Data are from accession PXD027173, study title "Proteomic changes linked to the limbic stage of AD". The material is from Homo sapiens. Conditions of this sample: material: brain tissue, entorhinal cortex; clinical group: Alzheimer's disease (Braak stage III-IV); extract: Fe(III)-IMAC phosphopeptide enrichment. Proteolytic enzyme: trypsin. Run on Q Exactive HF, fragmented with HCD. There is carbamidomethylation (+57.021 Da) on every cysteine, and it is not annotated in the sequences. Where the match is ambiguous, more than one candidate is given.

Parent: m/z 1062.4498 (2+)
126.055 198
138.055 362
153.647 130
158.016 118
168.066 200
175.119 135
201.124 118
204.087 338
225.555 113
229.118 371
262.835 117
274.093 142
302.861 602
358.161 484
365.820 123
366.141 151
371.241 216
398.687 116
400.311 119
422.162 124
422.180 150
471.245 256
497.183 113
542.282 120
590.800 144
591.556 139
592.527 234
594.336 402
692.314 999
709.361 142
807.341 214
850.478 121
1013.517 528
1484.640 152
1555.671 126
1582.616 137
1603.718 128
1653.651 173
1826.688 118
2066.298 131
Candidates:
#1 DLELAGSNDDTWDPGS(+79.97)PVR (90%)
Mods: phosphorylation on S16
Chemical formula: C86H131N24O37P
Precursor mass error: +0.3 ppm
Backbone bonds with an ion: 8 of 18
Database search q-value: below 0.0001
Protein's organism: Homo sapiens
Precursor neutral mass: 2122.885 Da
Residues the ladder does not order: D1-L2, G6-W12, P14-S16, P17-V18
Ion assignments:
175.119 → y1
201.124 → a2
229.118 → b2
358.161 → b3
371.241 → y3
471.245 → b4
542.282 → b5
594.336 → y6-H3PO4
692.314 → y6
709.361 → y7-H3PO4
807.341 → y7
1484.640 → y14-H3PO4
1555.671 → y15-H3PO4
1582.616 → y14
1653.651 → y15